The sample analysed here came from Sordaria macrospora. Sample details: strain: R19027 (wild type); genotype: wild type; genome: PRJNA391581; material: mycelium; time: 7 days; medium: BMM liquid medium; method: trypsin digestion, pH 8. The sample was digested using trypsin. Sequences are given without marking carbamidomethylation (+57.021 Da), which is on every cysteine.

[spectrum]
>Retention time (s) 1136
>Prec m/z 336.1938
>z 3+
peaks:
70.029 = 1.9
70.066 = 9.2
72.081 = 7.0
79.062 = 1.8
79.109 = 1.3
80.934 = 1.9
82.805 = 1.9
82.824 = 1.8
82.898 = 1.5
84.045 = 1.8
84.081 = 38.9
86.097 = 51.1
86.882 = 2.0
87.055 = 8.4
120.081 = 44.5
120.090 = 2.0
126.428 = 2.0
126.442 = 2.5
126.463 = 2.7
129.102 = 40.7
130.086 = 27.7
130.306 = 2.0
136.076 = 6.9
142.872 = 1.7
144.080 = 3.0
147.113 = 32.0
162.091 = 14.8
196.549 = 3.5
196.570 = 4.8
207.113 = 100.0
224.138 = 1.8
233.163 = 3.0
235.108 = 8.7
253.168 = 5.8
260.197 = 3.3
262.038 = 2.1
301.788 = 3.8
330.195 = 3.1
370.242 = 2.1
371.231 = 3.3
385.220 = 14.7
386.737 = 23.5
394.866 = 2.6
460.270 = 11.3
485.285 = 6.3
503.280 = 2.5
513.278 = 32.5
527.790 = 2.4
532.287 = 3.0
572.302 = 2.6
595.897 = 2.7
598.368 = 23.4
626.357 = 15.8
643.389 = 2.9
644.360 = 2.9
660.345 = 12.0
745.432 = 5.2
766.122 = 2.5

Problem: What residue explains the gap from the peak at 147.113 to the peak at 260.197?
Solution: A residue mass of 113.084, that of leucine or isoleucine (L/I), matches the observed gap of 113.084.

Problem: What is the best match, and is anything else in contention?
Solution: SFIRDQLK (0.99)

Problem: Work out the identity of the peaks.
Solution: {"a2": 207.11, "L/I immonium": 86.10, "F immonium": 120.08, "y1-H2O": 129.10, "K-NH3 immonium": 84.08, "internal IRDQ": 513.28, "y1": 147.11, "y1-NH3": 130.09, "y6++": 386.74, "internal IRD": 385.22, "y7++": 460.27, "b2": 235.11, "y3-NH3": 371.23, "y2": 260.20, "y5++": 330.20, "internal FIRD": 532.29, "y4": 503.28, "y3-H2O": 370.24, "Q-NH3 immonium": 84.05}